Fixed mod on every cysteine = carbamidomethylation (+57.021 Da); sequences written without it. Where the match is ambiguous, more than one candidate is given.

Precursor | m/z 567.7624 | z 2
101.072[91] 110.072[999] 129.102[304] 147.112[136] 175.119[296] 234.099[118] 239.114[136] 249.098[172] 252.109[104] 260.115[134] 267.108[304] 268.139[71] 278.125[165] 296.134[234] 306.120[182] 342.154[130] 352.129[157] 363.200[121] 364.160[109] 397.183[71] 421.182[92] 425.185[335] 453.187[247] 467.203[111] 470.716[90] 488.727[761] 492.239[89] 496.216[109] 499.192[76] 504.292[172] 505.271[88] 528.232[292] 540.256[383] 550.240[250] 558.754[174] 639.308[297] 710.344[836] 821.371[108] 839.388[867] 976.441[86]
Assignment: GTHEAFETSR, probability 99%
Calculated mass: 1133.5102 Da
Explained intensity: 61%
Precursor neutral mass: 1133.510 Da
Order taken from the database: G1-T2, T8-S9
Matched peaks: 110.072 immonium H, 839.388 y7, 710.344 y6, 488.727 y8++, 267.108 internal-HE, 639.308 y5, 175.119 y1, 296.134 b3, 558.754 p-H2O++, 249.098 internal-HE-H2O, 278.125 b3-H2O, 239.114 internal-TH, 363.200 y3, 496.216 b5, 821.371 y7-H2O, 492.239 y4, 976.441 y8, 268.139 a3

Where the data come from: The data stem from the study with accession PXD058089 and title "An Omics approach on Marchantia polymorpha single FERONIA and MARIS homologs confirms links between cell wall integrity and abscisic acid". Sample origin: Marchantia polymorpha. Conditions of this sample: run type: fraction series; material: thallus with rhizoids; pooled conditions: Tak-1, Tak-2, Mpfer-1, Mpmri-1; extract: strong cation exchange fractionation; fraction: SCX fraction 8. Digestion protease: trypsin. Instrument: Q Exactive Plus (fragmentation by HCD).